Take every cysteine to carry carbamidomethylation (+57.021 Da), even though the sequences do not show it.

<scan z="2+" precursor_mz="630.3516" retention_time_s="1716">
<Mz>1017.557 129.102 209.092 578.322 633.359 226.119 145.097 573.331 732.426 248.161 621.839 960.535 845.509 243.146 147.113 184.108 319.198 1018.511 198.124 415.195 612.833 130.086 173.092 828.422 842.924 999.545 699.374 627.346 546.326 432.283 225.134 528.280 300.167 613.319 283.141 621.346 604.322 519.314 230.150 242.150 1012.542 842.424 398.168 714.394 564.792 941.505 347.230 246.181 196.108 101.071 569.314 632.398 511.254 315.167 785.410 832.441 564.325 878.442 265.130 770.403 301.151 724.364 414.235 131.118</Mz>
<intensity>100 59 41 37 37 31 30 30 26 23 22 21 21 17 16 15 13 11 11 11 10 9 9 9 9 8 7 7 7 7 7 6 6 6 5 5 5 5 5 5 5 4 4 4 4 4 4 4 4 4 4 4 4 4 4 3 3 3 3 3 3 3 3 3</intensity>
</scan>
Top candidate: NKGDLVSNLATK
Reliability: 99%
Alternative assignments: nothing close
Modifications: none; Mass error: +0.4 ppm; Matched intensity: 72%; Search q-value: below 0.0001; From protein: Inactive ATP-dependent zinc metalloprotease FTSHI 4 (KIW84_051984, A0A9D4WMH4); Location: 679-690; Protein's organism: Pisum sativum
Labelled peaks: 129.102 -> y1-H2O | 130.086 -> y1-NH3 | 145.097 -> internal-AT-CO | 147.113 -> y1 | 173.092 -> internal-AT | 225.134 -> b2-H2O | 226.119 -> b2-NH3 | 230.150 -> y2-H2O | 243.146 -> b2 | 248.161 -> y2 | 283.141 -> b3-NH3 | 300.167 -> b3 | 301.151 -> internal-KGD | 315.167 -> internal-SNL | 319.198 -> y3 | 398.168 -> b4-NH3 | 414.235 -> internal-KGDL | 415.195 -> b4 | 432.283 -> y4 | 511.254 -> b5-NH3 | 528.280 -> b5 | 546.326 -> y5 | 564.325 -> y11-H2O^2+ | 573.331 -> y11^2+ | 621.346 -> precursor-H2O^2+ | 621.839 -> precursor-NH3^2+ | 627.346 -> b6 | 633.359 -> y6 | 732.426 -> y7 | 828.422 -> b8 | 845.509 -> y8 | 941.505 -> b9 | 960.535 -> y9 | 999.545 -> y10-H2O | 1012.542 -> b10 | 1017.557 -> y10

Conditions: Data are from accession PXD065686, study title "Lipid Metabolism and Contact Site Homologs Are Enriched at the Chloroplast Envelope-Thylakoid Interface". The biological source of the sample is Lathyrus oleraceus. Sample conditions: material: chloroplast membrane fraction; extract: sucrose gradient membrane fraction, in-gel tryptic digest. Enzyme: trypsin. Source instrument: Orbitrap Eclipse.